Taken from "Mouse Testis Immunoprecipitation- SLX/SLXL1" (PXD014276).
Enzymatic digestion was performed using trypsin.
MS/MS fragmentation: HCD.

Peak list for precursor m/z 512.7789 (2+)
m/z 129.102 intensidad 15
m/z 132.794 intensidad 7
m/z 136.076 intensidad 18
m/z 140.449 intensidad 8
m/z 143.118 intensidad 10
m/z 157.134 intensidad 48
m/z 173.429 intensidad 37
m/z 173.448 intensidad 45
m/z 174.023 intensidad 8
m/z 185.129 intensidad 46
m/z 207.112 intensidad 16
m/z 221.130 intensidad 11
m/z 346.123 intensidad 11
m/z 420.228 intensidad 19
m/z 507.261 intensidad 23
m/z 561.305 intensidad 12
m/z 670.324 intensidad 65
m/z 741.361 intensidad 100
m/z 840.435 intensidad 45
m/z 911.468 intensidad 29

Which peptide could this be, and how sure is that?
LAVAYSC(cam)LK
Match confidence: 99%

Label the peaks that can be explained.
129.102 y1-H2O, 136.076 Y immonium, 157.134 a2, 185.129 b2, 420.228 y3, 507.261 y4, 670.324 y5, 741.361 y6, 840.435 y7, 911.468 y8

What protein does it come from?
Dynein axonemal intermediate chain 2 (Dnai2, A2AC93), residues 178 to 186.